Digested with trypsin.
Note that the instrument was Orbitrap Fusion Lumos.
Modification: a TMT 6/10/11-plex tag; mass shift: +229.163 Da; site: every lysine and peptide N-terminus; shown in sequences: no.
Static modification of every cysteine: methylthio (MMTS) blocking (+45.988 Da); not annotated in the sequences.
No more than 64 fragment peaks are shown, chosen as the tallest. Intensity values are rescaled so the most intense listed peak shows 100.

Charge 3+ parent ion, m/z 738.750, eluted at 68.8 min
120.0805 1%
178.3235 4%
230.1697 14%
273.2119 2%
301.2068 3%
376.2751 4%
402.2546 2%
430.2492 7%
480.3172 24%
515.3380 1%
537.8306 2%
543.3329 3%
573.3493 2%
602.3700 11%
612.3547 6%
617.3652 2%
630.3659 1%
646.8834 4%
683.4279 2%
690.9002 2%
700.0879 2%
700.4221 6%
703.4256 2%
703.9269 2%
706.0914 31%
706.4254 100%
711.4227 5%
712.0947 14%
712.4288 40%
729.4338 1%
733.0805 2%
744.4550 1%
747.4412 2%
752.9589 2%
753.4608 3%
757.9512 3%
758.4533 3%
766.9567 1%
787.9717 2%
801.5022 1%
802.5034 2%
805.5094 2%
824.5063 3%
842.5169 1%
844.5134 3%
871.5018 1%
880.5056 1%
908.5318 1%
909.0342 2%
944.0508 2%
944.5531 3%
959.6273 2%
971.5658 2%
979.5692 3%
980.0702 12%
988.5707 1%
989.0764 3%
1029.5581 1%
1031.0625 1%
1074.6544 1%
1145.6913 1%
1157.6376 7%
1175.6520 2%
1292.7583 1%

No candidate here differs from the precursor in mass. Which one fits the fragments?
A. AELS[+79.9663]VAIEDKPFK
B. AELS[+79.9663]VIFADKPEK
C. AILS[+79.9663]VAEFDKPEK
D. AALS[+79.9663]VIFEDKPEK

The answer is AELS[+79.9663]VIFADKPEK, option B. The number of matched b and y ions is 6 for A, 15 for B, 7 for C and 7 for D.

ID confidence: very high
Ion assignments: imm(F) 120.0805, whole tag 230.1697, a1 273.2119, b1 301.2068, y1 376.2751, a2 402.2546, b2 430.2492, y4++ 480.3172, a3 515.3380, y5++ 537.8306, b3 543.3329, y6++ 573.3493, y3 602.3700, b4-H3PO4 612.3547, y7++ 646.8834, y8++ 703.4256, y8++ isotope 703.9269, parent-H3PO4+++ 706.0914, b5-H3PO4 711.4227, parent-NH3+++ 733.0805, y9++ 752.9589, b10-H3PO4++ 757.9512, b10-H3PO4++ isotope 758.4533, b6-H3PO4 824.5063, y12-H3PO4++ 908.5318, y12-H3PO4++ isotope 909.0342, y4 959.6273, b7-H3PO4 971.5658, y5 1074.6544, y6 1145.6913, b9-H3PO4 1157.6376, y7 1292.7583